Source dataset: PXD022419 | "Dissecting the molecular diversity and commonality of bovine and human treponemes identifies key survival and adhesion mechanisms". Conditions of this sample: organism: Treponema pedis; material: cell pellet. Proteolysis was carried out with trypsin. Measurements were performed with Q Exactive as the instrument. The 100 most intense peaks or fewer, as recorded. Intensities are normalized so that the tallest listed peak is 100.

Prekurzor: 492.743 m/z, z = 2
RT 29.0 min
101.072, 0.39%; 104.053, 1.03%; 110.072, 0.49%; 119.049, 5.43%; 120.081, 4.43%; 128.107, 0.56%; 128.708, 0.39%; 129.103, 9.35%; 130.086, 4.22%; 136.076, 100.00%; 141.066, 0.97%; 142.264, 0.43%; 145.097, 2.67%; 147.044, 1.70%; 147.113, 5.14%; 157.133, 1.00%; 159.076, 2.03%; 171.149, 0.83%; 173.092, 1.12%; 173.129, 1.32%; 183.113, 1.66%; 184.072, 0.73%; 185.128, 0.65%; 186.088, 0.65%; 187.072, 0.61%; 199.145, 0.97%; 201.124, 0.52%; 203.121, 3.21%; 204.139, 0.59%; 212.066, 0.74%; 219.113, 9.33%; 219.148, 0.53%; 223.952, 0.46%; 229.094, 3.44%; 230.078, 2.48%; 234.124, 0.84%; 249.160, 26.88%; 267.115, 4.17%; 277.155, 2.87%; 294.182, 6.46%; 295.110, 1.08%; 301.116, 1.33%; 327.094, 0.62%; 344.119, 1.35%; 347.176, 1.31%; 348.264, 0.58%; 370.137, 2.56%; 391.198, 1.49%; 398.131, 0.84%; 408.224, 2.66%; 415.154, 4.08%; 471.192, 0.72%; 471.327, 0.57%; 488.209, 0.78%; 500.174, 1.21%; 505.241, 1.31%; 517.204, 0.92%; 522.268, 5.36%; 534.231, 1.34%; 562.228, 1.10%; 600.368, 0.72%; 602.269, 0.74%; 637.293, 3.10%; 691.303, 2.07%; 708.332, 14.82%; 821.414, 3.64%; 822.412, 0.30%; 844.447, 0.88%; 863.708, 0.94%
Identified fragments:
120.081: Imm-F
129.103: y1-H2O
130.086: y1-NH3
136.076: Imm-Y
147.113: y1
157.133: internal LA-CO
159.076: internal AD-CO
185.128: internal LA
187.072: internal AD
229.094: internal NN
230.078: internal DN
249.160: a2
277.155: b2
294.182: y2
301.116: internal ADN
344.119: internal DNN
391.198: y3-NH3
408.224: y3
415.154: internal ADNN
505.241: y4-NH3
522.268: y4
637.293: y5
691.303: b6
708.332: y6
821.414: y7
822.412: y7 isotope
Peptide: YLADNNFK
Probability correct: 0.99
Mods: none | Molecular formula: C45H65N11O14 | Share of listed intensity explained: 78% | Backbone bonds with an ion: 7 of 7 | Precursor neutral mass: 983.471 Da | Stretches of unproven order: none